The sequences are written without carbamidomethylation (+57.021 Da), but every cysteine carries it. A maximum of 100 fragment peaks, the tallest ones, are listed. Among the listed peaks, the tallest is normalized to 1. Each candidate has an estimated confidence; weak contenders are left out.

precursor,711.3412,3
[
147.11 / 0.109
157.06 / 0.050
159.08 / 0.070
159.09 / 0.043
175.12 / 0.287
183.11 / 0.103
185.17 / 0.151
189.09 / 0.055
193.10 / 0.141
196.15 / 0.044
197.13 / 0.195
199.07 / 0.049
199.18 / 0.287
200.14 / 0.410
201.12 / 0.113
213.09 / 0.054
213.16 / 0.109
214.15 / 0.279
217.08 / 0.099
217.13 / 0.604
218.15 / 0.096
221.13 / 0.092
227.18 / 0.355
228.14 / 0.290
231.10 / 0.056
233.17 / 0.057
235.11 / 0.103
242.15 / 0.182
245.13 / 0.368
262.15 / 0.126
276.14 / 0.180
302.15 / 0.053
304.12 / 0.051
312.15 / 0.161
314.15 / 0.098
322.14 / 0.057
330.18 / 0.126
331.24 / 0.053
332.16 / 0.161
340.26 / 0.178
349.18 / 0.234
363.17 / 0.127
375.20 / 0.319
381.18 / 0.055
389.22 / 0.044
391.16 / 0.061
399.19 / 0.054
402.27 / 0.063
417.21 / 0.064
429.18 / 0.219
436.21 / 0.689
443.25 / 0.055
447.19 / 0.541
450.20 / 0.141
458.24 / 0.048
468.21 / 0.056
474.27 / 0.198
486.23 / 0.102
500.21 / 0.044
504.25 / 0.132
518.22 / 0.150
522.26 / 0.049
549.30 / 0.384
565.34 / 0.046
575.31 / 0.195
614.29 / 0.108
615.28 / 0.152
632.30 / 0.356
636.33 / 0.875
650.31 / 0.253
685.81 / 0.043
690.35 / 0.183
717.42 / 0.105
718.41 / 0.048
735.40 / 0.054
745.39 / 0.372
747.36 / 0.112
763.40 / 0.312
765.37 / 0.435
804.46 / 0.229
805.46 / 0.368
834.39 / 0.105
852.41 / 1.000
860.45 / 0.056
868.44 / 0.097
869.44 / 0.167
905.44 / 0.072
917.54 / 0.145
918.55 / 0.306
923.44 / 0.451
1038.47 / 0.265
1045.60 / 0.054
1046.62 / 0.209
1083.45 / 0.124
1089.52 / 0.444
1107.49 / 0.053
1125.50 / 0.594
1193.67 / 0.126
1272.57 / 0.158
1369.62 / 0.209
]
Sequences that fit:
* QISSSFLPFSDASESLSSSR (confidence 99%)
Chemical formula: C91H142N24O35 | Error: -2.4 ppm | Matched intensity: 53% | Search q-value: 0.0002 | Protein match: EF hand domain-containing protein (BJF96_g4904, A0A2J8FRU8) | Residues: 823-842 | Species: Verticillium dahliae | Measured neutral mass: 2131.002 Da | Order not fixed by the main ion series: Q1-I2, S3-F6
Assigned peaks: {"175.12": "y1", "262.15": "y2", "349.18": "y3", "436.21": "y4", "549.30": "y5", "636.33": "y6", "765.37": "y7", "852.41": "y8", "923.44": "y9", "1038.47": "y10", "1125.50": "y11", "1272.57": "y12", "1369.62": "y13", "242.15": "b2", "650.31": "b6", "763.40": "b7", "860.45": "b8", "245.13": "y2-17", "332.16": "y3-17", "747.36": "y7-18", "834.39": "y8-18", "905.44": "y9-18", "1107.49": "y11-18", "312.15": "b3-17", "399.19": "b4-17", "632.30": "b6-18", "745.39": "b7-18", "214.15": "a2", "735.40": "a7", "159.08": "AS internal", "183.11": "IS-18 internal", "189.09": "SE-28 internal", "199.07": "SE-18 internal", "201.12": "IS internal", "217.08": "SE internal", "235.11": "SF internal", "322.14": "SSF internal", "447.19": "PFSD internal", "518.22": "PFSDA internal"}

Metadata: The sample was taken from Verticillium dahliae JR2. Sample conditions: strain: JR2; material: mycelium; medium: potato dextrose medium; time: 5 days growth; extract: GFP-Trap pull-down eluate. For digestion, trypsin was used. The instrument used was Q Exactive HF. Note that fragments of known charge are reported as if singly charged.